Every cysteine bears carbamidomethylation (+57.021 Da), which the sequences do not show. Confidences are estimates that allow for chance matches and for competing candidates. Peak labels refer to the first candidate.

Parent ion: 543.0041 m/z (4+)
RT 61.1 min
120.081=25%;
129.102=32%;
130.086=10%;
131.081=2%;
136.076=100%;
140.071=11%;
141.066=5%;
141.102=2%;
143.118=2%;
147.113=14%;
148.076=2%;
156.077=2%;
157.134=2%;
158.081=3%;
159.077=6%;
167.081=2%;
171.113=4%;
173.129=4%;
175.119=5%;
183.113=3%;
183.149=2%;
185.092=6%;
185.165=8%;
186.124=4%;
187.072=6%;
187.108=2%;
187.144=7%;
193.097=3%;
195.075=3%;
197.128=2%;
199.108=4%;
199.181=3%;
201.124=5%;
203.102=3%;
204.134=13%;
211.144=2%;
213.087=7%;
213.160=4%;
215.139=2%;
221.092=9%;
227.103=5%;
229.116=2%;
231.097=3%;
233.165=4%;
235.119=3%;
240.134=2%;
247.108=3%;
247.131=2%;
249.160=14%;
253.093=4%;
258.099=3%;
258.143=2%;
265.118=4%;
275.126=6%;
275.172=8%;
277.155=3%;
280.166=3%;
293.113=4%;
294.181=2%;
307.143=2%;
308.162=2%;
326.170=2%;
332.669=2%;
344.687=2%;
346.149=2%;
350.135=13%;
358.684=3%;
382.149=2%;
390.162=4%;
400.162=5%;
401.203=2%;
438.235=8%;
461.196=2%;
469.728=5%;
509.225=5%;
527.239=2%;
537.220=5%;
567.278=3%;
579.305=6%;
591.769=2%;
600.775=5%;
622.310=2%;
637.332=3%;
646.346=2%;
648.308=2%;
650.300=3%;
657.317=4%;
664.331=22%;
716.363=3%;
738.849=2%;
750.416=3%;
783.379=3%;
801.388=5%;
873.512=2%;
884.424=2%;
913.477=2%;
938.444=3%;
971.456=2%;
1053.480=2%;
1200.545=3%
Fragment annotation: {"147.11": "y1", "204.13": "y2", "275.17": "y3", "438.24": "y4", "567.28": "y5", "664.33": "y6", "332.67": "y6 2+", "801.39": "y7", "401.20": "y7 2+", "938.44": "y8", "469.73": "y8 2+", "1053.48": "y9", "527.24": "y9 2+", "1200.55": "y10", "600.78": "y10 2+", "657.32": "y11 2+", "738.85": "y12 2+", "231.10": "b2", "129.10": "y1-H2O", "130.09": "y1-NH3", "186.12": "y2-H2O", "187.11": "y2-NH3", "258.14": "y3-NH3", "783.38": "y7-H2O", "591.77": "y10-H2O 2+", "648.31": "y11-H2O 2+", "213.09": "b2-H2O", "326.17": "b3-H2O", "203.10": "a2", "159.08": "int. GE-CO", "187.07": "int. GE", "187.14": "int. TI-CO", "193.10": "int. YG-CO", "197.13": "int. TI-H2O", "199.11": "int. PE-CO", "215.14": "int. TI", "221.09": "int. YG", "227.10": "int. PE", "235.12": "int. HP", "247.13": "int. HH-CO", "249.16": "int. IY-CO", "253.09": "int. DH", "265.12": "int. EY-CO", "275.13": "int. HH", "277.16": "int. IY", "293.11": "int. EY", "350.14": "int. YGE", "400.16": "int. FDH", "537.22": "int. FDHH", "120.08": "immonium F", "136.08": "immonium Y"}
Rank 1: ETIYGEYIFDHHPEYAGK
Reliability: 99%
Modifications: none
Formula: C101H137N23O31
Mass error: +1.0 ppm
Protein match: Arginine deiminase (arcA, Q73QJ2)
Organism: Treponema denticola
Observed mass: 2167.987 Da

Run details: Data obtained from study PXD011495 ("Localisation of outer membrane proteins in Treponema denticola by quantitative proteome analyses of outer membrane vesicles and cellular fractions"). The sample under study is from Treponema denticola ATCC 35405. The sample: strain: ATCC 35405. Proteolysis was carried out with trypsin. The instrument in this experiment was Q Exactive.